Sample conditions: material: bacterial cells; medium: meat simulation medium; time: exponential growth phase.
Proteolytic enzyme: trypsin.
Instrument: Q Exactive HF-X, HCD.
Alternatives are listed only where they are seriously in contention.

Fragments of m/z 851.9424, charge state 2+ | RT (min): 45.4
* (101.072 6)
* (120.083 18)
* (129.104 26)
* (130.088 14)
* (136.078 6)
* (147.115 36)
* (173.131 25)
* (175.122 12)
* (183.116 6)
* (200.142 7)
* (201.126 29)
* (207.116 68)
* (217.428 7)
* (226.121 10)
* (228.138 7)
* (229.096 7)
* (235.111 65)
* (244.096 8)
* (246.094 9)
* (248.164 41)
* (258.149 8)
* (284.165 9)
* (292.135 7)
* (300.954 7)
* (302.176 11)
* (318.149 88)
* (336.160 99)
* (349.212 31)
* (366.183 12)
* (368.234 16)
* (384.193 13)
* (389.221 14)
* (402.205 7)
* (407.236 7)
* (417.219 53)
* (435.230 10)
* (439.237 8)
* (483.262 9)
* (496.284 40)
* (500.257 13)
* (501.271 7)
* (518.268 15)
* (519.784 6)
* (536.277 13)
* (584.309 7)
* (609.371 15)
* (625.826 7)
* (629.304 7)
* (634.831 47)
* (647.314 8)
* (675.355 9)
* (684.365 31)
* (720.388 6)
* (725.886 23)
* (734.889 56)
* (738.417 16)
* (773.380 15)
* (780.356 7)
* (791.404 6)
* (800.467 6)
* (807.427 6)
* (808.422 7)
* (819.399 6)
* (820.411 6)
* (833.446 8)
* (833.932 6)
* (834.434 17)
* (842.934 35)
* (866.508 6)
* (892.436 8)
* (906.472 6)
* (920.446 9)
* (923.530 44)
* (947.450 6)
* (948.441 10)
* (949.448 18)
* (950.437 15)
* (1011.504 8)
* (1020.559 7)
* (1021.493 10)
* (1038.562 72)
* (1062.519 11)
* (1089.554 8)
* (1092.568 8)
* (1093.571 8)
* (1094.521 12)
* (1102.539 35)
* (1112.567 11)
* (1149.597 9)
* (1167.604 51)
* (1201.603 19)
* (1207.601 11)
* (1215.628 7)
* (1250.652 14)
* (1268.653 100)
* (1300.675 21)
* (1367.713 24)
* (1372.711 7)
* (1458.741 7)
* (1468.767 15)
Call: SFTVTEN[+0.9840]GKEIFTTK
Assignment confidence: 0.99
Chemical formula: C76H119N17O27
Error: +14.2 ppm
Intensity explained: 73%
Cleavages seen: 14 of 14
Measured neutral mass: 1701.870 Da
Assigned peaks: 120.083 (imm. F), 129.104 (y1-H2O), 130.088 (y1-NH3), 147.115 (y1), 173.131 (internal-TV-CO), 183.116 (internal-TV-H2O), 201.126 (internal-TV), 207.116 (a2), 235.111 (b2), 248.164 (y2), 258.149 (internal-KE), 284.165 (internal-TVT-H2O), 302.176 (internal-TVT), 318.149 (b3-H2O), 336.160 (b3), 349.212 (y3), 407.236 (a4), 417.219 (b4-H2O), 435.230 (b4), 496.284 (y4), 518.268 (b5-H2O), 519.784 (y9++), 536.277 (b5), 584.309 (y10++), 609.371 (y5), 625.826 (y11-H2O++), 634.831 (y11++), 647.314 (b6-H2O), 675.355 (y12-H2O++), 684.365 (y12++), 725.886 (y13-H2O++), 734.889 (y13++), 738.417 (y6), 780.356 (b7), 808.422 (y14++), 842.934 (p-H2O++), 866.508 (y7), 923.530 (y8), 948.441 (b9-NH3), 1020.559 (y9-H2O), 1038.562 (y9), 1094.521 (b10), 1149.597 (y10-H2O), 1167.604 (y10), 1207.601 (b11), 1250.652 (y11-H2O), 1268.653 (y11), 1367.713 (y12), 1468.767 (y13)